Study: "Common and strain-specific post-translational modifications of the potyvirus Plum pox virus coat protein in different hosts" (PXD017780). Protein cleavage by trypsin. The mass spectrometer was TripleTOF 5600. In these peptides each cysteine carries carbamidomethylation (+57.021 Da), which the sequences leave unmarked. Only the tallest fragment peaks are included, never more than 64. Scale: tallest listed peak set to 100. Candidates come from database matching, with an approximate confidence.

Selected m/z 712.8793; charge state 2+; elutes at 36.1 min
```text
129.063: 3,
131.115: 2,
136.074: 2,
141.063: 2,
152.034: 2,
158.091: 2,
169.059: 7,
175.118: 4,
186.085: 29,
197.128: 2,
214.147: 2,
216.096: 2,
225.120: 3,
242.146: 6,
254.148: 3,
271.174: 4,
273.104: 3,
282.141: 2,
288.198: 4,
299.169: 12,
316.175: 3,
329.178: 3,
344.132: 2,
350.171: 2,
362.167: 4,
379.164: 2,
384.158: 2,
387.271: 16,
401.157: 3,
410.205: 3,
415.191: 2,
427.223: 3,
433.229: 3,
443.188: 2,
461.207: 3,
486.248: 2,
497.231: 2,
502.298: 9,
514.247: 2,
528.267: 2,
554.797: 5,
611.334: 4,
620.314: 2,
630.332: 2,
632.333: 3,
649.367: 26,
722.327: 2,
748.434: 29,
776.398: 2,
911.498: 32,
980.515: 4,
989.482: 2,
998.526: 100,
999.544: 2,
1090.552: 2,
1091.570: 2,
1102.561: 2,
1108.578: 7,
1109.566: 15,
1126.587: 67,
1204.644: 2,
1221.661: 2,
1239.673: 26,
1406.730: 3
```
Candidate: GQIQSYVFDVIR
Estimated probability: 99%
Molecular formula: C65H101N17O19
Precursor error: -1.3 ppm
Backbone bonds with an ion: 10 of 11
Measured neutral mass: 1423.744 Da
Order not fixed by the main ion series: G1-Q2
Peak annotations: 136.074 immonium Y, 158.091 a2, 169.059 b2-NH3, 175.118 y1, 186.085 b2, 216.096 internal QS, 271.174 a3, 282.141 b3-NH3, 288.198 y2, 299.169 b3, 350.171 internal SYV, 387.271 y3, 410.205 b4-NH3, 427.223 b4, 497.231 b5-NH3, 502.298 y4, 554.797 y9-H2O++, 611.334 y10-H2O++, 632.333 y5-NH3, 649.367 y5, 748.434 y6, 776.398 b7, 911.498 y7, 980.515 y8-H2O, 998.526 y8, 1108.578 y9-H2O, 1109.566 y9-NH3, 1126.587 y9, 1221.661 y10-H2O, 1239.673 y10